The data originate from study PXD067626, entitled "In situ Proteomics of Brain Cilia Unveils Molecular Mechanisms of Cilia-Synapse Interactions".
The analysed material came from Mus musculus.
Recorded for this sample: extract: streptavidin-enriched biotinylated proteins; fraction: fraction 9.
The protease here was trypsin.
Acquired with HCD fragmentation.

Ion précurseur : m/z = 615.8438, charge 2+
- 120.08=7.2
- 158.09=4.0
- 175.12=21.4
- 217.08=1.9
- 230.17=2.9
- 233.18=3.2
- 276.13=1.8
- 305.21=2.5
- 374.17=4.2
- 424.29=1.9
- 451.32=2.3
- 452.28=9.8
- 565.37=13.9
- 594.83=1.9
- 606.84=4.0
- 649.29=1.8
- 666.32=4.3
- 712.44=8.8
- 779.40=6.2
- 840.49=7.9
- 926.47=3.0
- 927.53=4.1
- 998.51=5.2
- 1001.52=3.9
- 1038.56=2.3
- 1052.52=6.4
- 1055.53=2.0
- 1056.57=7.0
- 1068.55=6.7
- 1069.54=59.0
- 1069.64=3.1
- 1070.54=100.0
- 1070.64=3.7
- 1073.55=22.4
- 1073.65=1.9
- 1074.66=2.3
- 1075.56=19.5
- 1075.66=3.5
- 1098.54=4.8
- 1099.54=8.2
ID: (+304.21)-FIFQSER (99%)
Mods: a TMTpro tag on the N-terminus
Chemical formula: C51[13C]7H88N12[15N]2O15
Theoretical neutral mass: 1229.6729 Da
From protein: Integrator complex subunit 5 (Ints5, Q8CHT3)
Protein positions: 959-965
Precursor neutral mass: 1229.673 Da
Stretches of unproven order: none
Assigned peaks: 175.12 is y1, 666.32 is y5, 779.40 is y6, 452.28 is b1, 565.37 is b2, 712.44 is b3, 840.49 is b4, 927.53 is b5, 1056.57 is b6, 158.09 is y1-NH3, 374.17 is y3-NH3, 649.29 is y5-NH3, 1038.56 is b6-H2O, 424.29 is a1, 606.84 is parent-H2O++, 120.08 is imm(F), 305.21 is cleaved tag